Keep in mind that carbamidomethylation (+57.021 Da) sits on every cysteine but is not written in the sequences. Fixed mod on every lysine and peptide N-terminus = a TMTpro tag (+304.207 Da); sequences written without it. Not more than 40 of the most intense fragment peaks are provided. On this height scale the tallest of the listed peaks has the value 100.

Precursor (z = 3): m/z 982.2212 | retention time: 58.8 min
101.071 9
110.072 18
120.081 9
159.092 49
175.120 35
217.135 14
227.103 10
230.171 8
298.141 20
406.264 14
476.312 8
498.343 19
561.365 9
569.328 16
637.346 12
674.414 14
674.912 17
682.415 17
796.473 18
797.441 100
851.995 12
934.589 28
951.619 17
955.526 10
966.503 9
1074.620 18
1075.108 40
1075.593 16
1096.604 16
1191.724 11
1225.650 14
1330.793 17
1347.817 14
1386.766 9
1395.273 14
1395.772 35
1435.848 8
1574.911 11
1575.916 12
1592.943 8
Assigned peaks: y1 +R (175.120) | y4 +PLL (498.343) | y8 (951.619) | y8^2 (476.312) | y10^2 +AV (561.365) | y12 +PE (1347.817) | y12^2 (674.414) | y14^2 +PF (796.473) | b1 +T (406.264) | b2 +Y (569.328) | b3 +L (682.415) | b4 +D (797.441) | b6 +WL (1096.604) | b7 +E (1225.650) | y8-NH3 (934.589) | y12-NH3 (1330.793) | y14-NH3 (1574.911) | y15-NH3^2 (851.995) | internal-PE (227.103) | internal-PEA (298.141) | immonium Q (101.071) | immonium F (120.081) | immonium W (159.092) | y12^2 isotope (674.912) | y14-NH3 isotope (1575.916)
Possible peptides:
* TYLDWLEQPFPEAVPSLRPLLR	99%
Monoisotopic mass: 2943.6183 Da
Matched intensity: 69%
Bond coverage: 12 of 21
Species: Mus musculus
Precursor neutral mass: 2943.642 Da
Residues the ladder does not order: W5-L6, P9-F10, P11-E12, A13-V14, P15-R18, P19-L21

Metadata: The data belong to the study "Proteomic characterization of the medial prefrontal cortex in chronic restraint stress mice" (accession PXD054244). This sample is of Mus musculus origin. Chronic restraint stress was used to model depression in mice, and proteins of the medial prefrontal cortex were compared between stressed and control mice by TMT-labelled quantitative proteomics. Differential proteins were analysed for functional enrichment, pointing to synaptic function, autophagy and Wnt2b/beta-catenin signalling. Sample conditions: material: medial prefrontal cortex. The proteins had been digested by trypsin. The instrument in this experiment was Orbitrap Fusion Lumos.